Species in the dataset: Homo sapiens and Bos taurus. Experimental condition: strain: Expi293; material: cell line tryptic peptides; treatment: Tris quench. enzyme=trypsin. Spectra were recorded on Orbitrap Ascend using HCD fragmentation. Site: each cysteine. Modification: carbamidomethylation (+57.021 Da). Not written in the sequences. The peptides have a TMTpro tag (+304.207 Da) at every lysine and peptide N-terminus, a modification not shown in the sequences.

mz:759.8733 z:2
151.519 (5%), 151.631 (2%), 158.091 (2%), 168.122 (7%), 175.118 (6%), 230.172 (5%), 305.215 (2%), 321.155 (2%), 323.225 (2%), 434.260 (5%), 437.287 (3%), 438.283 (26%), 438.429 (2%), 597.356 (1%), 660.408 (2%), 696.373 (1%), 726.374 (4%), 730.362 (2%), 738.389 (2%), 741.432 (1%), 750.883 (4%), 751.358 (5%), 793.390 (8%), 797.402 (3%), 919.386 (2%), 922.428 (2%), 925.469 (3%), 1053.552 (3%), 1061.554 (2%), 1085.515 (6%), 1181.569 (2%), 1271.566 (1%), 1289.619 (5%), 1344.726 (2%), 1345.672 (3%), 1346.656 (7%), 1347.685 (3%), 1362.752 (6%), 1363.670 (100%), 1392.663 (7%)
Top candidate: EYEAQQQYR
P(correct): 0.99
Modified residues: only the fixed ones
Precursor mass error: -7.5 ppm
Cleavages seen: 7 of 8
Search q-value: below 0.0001
Neutral mass: 1517.732 Da
Stretches of unproven order: none
Interpreted peaks:
158.091,y1-NH3
175.118,y1
305.215,whole tag
321.155,y2-NH3
434.260,b1
726.374,b3
750.883,precursor-H2O^2
751.358,precursor-NH3^2
793.390,y6
797.402,b4
922.428,y7
925.469,b5
1085.515,y8
1181.569,b7